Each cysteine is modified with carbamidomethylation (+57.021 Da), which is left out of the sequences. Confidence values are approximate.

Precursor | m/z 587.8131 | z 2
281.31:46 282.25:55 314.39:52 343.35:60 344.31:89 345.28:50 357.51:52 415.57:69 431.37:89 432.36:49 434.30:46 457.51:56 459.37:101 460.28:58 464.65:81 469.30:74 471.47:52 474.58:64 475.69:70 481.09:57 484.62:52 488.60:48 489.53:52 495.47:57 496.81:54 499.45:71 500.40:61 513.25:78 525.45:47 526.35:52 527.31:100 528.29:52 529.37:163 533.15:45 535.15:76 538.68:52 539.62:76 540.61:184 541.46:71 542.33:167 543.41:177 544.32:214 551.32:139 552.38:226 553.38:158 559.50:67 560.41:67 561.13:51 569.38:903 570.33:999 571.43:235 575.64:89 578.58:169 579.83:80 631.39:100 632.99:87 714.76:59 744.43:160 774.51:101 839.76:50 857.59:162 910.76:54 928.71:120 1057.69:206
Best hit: EREESLRQK
Match probability: 50%
Observed mass: 1173.612 Da
Explained peaks: 544.32: b4, 744.43: b6, 527.31: b4-17, 631.39: y5 or b5, 431.37: y3

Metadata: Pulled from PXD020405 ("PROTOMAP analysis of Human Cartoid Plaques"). Species of origin: Homo sapiens. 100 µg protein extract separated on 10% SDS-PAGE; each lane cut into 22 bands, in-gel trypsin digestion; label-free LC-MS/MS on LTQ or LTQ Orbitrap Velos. The sample: material: carotid atherosclerotic plaque tissue; clinical group: carotid atherosclerosis; method: SDS-PAGE in-gel tryptic digest, label-free LC-MS/MS; fraction: gel band 1. The digest was prepared with trypsin. Fragmentation technique: CID. MS2 resolution: low (0.5 m/z tolerance).